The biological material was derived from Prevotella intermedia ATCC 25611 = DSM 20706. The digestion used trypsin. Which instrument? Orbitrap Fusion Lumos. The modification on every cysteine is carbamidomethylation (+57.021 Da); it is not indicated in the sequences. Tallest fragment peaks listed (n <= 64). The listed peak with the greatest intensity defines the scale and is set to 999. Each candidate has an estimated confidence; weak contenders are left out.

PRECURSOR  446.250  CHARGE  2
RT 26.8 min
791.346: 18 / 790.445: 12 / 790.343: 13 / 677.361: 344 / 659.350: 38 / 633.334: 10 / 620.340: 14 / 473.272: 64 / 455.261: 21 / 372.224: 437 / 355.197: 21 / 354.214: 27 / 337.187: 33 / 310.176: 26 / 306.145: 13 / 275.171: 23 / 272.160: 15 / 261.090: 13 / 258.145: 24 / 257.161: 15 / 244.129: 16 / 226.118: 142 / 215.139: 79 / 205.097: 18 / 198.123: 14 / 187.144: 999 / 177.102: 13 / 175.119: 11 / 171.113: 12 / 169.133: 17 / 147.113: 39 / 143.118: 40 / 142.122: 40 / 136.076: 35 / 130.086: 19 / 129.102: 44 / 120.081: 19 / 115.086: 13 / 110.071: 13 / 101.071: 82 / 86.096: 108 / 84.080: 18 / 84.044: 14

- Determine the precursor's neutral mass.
  890.485 Da, calculated as (m/z − 1.00728) × 2.

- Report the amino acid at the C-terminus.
  The residue is lysine (K).

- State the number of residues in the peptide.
  It contains 8 residues.

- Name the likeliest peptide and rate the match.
    TIGFTPQK: 99%

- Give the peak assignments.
  Imm-Q-NH3 84.044
Imm-K-NH3 84.080
Imm-L/I 86.096
Imm-Q 101.071
Imm-F 120.081
y1-H2O 129.102
y1-NH3 130.086
int. IG-CO 143.118
y1 147.113
int. IG 171.113
int. GF-CO 177.102
a2 187.144
int. PQ-CO 198.123
int. GF 205.097
b2 215.139
int. PQ 226.118
y2-H2O 257.161
y2-NH3 258.145
b3 272.160
y2 275.171
int. GFT 306.145
y3-H2O 354.214
y3-NH3 355.197
y3 372.224
y4-H2O 455.261
y4 473.272
y5 620.340
y6-H2O 659.350
y6 677.361
y7 790.445

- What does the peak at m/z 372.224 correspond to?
  That peak, m/z 372.224, is y3: the last 3 residues (PQK), charge 1+.

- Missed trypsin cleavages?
  The peptide contains none.

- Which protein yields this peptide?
  DUF349 domain-containing protein (CTM59_04055, A0A2M8TMY3), residues 350 to 357; it is shared, with other genes numbering 13.